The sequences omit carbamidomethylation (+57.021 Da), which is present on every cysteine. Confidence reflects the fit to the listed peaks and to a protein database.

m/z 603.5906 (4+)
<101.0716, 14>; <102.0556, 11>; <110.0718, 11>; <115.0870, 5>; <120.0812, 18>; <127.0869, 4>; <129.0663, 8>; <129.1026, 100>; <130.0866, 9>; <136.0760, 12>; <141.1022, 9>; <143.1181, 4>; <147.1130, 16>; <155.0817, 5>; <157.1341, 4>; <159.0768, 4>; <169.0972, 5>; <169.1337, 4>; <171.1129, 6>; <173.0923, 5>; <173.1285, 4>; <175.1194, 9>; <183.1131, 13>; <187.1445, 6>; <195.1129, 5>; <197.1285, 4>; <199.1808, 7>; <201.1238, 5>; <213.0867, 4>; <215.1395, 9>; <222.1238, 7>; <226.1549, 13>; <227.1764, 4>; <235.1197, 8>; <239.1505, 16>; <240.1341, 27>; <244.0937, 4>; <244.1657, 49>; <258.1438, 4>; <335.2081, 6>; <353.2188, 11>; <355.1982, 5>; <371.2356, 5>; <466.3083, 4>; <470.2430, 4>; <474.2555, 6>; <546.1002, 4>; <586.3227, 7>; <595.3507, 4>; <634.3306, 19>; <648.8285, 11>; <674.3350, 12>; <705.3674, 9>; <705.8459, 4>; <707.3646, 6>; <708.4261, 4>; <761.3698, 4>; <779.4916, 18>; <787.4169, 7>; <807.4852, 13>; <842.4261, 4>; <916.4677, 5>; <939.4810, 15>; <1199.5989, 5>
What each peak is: 147.1130 = y1+ +K | 244.1657 = y2+ +P | 474.2555 = y4+ +TE | 674.3350 = y6+ +AE | 787.4169 = y7+ +L | 916.4677 = y8+ +E | 129.1026 = y1-H2O+ | 130.0866 = y1-NH3+ | 226.1549 = y2-H2O+ | 355.1982 = y3-H2O+ | 239.1505 = b2-H2O+ | 240.1341 = b2-NH3+ | 353.2188 = b3-NH3+ | 595.3507 = b5-NH3+ | 101.0716 = a1+ | 102.0556 = imm(E)
Possible sequences:
1) QKLLEKIEEKQKELAETEPK [probable]
Measured neutral mass: 2410.333 Da

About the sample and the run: organism=Homo sapiens. Sample conditions: material: peripheral blood mononuclear cells; treatment: untreated control; extract: nuclear proteins; method: Q Exactive LC-MS/MS. Digestion of the proteins employed trypsin. Fragmentation = HCD.